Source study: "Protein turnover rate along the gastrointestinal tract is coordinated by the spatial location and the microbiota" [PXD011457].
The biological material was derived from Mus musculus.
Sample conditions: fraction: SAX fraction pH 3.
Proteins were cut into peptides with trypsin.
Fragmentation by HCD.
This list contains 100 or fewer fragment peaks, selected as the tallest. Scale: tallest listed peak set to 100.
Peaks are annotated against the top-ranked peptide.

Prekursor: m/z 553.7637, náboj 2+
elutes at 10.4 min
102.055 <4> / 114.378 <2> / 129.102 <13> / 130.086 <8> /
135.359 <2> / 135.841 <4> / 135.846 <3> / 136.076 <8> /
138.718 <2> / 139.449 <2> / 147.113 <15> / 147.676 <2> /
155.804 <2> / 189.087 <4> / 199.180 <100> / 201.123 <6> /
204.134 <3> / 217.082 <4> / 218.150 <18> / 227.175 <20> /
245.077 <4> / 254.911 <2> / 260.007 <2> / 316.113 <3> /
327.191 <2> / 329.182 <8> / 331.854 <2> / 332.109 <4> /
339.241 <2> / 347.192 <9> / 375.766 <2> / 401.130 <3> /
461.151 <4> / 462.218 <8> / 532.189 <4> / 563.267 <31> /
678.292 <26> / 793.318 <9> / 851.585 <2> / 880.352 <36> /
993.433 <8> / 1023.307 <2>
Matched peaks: a2 199.180; y8 880.352; y5 563.267; y6 678.292; b2 227.175; y2 218.150; y1 147.113; y1-H2O 129.102; y3 347.192; y7 793.318; y1-NH3 130.086; y9 993.433; y3-H2O 329.182; y4 462.218; y2-NH3 201.123; int(DE) 245.077; int(DN[+0.9840]T) 332.109; immonium E 102.055; int(N[+0.9840]T-CO) 189.087; int(N[+0.9840]T) 217.082; int(N[+0.9840]TDE) 461.151; int(DEA) 316.113
ID: LLSDN[+0.9840]TDEAK
ID confidence: 0.99
Modified residues: deamidation on N5
Formula: C45H75N11O21
Calculated monoisotopic mass: 1105.5139 Da
Backbone bonds with an ion: 9 of 9
Protein match: Tetraspanin-8 (Tspan8, Q8R3G9)
Location: 127-136
Organism: Mus musculus
Precursor neutral mass: 1105.513 Da
Order not fixed by the main ion series: none